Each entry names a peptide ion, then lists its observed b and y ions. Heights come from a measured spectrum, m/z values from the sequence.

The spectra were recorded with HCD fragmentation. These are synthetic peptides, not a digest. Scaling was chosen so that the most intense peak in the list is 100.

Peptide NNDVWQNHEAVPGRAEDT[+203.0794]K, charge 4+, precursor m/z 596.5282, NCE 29
[
147.113 [12] [y1]
229.093 [86] [b2]
344.120 [100] [b3]
443.188 [28] [b4]
451.240 [12] [y2]
538.765 [3] [y8^2]
585.615 [4] [y14^3]
629.268 [5] [b5]
647.641 [31] [y15^3]
680.664 [9] [y16^3]
719.007 [4] [y17^3]
746.333 [27] [b18^3]
966.933 [53] [b17^2]
1307.576 [10] [b11]
]

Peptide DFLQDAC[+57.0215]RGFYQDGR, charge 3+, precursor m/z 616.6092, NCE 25
[
232.140 [9] [y2]
263.103 [44] [b2]
319.648 [1] [y5^2]
347.167 [1] [y3]
376.187 [11] [b3]
475.226 [4] [y4]
499.744 [3] [y8^2]
504.245 [2] [b4]
579.759 [8] [y9^2]
615.278 [20] [y10^2]
619.272 [1] [b5]
638.289 [6] [y5]
672.791 [67] [y11^2]
736.820 [100] [y12^2]
785.358 [2] [y6]
793.362 [71] [y13^2]
842.379 [2] [y7]
]

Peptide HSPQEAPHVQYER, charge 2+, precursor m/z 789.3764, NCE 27
[
175.119 [4] [y1]
225.098 [74] [b2]
650.289 [13] [b6]
677.331 [100] [y11^2]
720.847 [39] [y12^2]
928.464 [26] [y7]
999.501 [13] [y8]
1128.543 [9] [y9]
1353.655 [74] [y11]
]

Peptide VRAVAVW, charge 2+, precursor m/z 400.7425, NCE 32
[
205.097 [45] [y1]
256.177 [5] [b2]
304.166 [4] [y2]
327.214 [3] [b3]
426.282 [11] [b4]
497.319 [100] [b5]
596.388 [55] [b6]
]

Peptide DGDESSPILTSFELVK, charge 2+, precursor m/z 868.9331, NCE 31
[
147.113 [9] [y1]
173.056 [14] [b2]
246.181 [8] [y2]
288.083 [41] [b3]
359.265 [5] [y3]
417.125 [12] [b4]
488.308 [6] [y4]
504.157 [6] [b5]
573.842 [5] [y10^2]
591.189 [4] [b6]
635.376 [6] [y5]
722.408 [19] [y6]
823.456 [29] [y7]
936.540 [32] [y8]
1049.624 [7] [y9]
1146.677 [100] [y10]
1233.709 [28] [y11]
1320.741 [22] [y12]
1449.784 [3] [y13]
]

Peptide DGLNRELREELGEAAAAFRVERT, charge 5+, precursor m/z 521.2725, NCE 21
[
286.140 [2] [b3]
293.500 [2] [y7^3]
317.179 [6] [y8^3]
340.858 [18] [y9^3]
364.537 [24] [y10^3]
404.227 [9] [y6^2]
404.870 [4] [b10^3]
405.209 [2] [y3]
407.551 [3] [y11^3]
426.558 [4] [y12^3]
439.746 [33] [y7^2]
461.572 [5] [b12^3]
464.253 [1] [y13^3]
475.264 [99] [y8^2]
504.586 [15] [b13^3]
510.783 [100] [y9^2]
528.266 [9] [b14^3]
546.301 [94] [y10^2]
551.945 [2] [b15^3]
602.315 [4] [y16^3]
606.802 [30] [b10^2]
610.823 [14] [y11^2]
639.333 [11] [y12^2]
663.344 [33] [b11^2]
691.855 [54] [b12^2]
756.376 [90] [b13^2]
791.895 [51] [b14^2]
827.413 [11] [b15^2]
828.430 [3] [b22^3]
862.932 [1] [b16^2]
]